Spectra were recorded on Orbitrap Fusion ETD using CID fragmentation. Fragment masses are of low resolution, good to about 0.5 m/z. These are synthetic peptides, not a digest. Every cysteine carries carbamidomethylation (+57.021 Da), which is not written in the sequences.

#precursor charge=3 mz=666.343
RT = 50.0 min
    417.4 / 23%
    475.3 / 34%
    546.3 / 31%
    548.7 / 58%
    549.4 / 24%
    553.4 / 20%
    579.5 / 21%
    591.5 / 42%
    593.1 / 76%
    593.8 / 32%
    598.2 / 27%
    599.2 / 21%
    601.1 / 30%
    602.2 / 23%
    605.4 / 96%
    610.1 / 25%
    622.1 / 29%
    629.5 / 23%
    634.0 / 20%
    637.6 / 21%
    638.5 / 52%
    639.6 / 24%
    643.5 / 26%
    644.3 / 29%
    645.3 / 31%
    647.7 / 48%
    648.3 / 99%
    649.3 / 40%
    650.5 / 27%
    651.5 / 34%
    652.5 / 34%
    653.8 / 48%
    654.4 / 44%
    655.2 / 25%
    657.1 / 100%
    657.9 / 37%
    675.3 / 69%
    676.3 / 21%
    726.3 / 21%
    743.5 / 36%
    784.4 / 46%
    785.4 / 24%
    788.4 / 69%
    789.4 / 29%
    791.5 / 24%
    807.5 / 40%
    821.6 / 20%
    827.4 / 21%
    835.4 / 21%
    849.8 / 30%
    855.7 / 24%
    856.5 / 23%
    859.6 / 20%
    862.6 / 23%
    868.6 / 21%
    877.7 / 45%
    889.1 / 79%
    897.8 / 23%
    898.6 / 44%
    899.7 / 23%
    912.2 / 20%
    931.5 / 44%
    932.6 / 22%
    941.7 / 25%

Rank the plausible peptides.
PAATHQDIDFLIEEIER (90%)

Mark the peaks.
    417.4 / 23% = ?
    475.3 / 34% = b9^2
    546.3 / 31% = y4
    548.7 / 58% = b10^2
    549.4 / 24% = ?
    553.4 / 20% = ?
    579.5 / 21% = ?
    591.5 / 42% = ?
    593.1 / 76% = ?
    593.8 / 32% = ?
    598.2 / 27% = ?
    599.2 / 21% = ?
    601.1 / 30% = ?
    602.2 / 23% = ?
    605.4 / 96% = b11^2
    610.1 / 25% = ?
    622.1 / 29% = ?
    629.5 / 23% = ?
    634.0 / 20% = ?
    637.6 / 21% = ?
    638.5 / 52% = ?
    639.6 / 24% = ?
    643.5 / 26% = ?
    644.3 / 29% = ?
    645.3 / 31% = ?
    647.7 / 48% = ?
    648.3 / 99% = ?
    649.3 / 40% = ?
    650.5 / 27% = ?
    651.5 / 34% = ?
    652.5 / 34% = ?
    653.8 / 48% = ?
    654.4 / 44% = ?
    655.2 / 25% = ?
    657.1 / 100% = ?
    657.9 / 37% = ?
    675.3 / 69% = y5
    676.3 / 21% = y5+i
    726.3 / 21% = ?
    743.5 / 36% = ?
    784.4 / 46% = ?
    785.4 / 24% = ?
    788.4 / 69% = y6
    789.4 / 29% = y6+i
    791.5 / 24% = ?
    807.5 / 40% = ?
    821.6 / 20% = ?
    827.4 / 21% = ?
    835.4 / 21% = ?
    849.8 / 30% = ?
    855.7 / 24% = ?
    856.5 / 23% = ?
    859.6 / 20% = ?
    862.6 / 23% = ?
    868.6 / 21% = ?
    877.7 / 45% = ?
    889.1 / 79% = ?
    897.8 / 23% = ?
    898.6 / 44% = ?
    899.7 / 23% = ?
    912.2 / 20% = b16^2
    931.5 / 44% = ?
    932.6 / 22% = ?
    941.7 / 25% = ?

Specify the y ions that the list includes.
y4, y5 and y6.

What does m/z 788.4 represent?
m/z 788.4, ion y6, the last 6 residues (IEEIER), charge 1+.

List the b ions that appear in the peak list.
b9, b10, b11 and b16.